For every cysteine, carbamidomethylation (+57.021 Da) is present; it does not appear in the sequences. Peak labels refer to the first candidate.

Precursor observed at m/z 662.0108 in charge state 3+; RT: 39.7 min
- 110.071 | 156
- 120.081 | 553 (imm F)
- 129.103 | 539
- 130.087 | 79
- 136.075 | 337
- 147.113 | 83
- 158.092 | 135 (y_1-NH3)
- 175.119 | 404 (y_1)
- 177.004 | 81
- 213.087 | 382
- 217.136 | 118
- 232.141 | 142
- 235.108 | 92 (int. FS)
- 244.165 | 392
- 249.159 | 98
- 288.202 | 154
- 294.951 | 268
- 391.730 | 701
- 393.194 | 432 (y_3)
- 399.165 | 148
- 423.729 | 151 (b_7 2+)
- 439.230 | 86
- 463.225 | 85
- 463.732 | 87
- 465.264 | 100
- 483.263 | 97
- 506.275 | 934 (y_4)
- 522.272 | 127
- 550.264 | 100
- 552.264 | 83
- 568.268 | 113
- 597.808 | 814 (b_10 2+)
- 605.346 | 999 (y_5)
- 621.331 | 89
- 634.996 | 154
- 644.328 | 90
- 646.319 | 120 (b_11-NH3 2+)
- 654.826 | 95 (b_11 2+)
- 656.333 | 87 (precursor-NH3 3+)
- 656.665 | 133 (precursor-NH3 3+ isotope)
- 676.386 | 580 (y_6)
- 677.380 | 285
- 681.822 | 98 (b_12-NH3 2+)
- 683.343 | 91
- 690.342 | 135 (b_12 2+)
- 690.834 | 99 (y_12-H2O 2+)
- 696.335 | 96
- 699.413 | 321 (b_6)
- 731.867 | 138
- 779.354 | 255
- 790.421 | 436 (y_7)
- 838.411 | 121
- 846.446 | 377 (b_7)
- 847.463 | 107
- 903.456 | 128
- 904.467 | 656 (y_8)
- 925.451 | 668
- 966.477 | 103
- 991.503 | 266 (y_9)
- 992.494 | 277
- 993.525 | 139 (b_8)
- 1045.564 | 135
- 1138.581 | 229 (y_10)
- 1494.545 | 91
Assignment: KRAETLM(+15.99)FSNNAVISMR - very strong, 99%
Explained intensity: 53%
Bond coverage: 10 of 16
From protein: G protein-activated inward rectifier potassium channel 4 (KCNJ5, P48544)
Protein positions: 195-211
Measured neutral mass: 1983.011 Da
Residues the ladder does not order: K1-L6, S15-M16

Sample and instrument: In terms of species, the sample is from Homo sapiens. Peptides were generated by digestion with trypsin. The peptide ions were fragmented by HCD.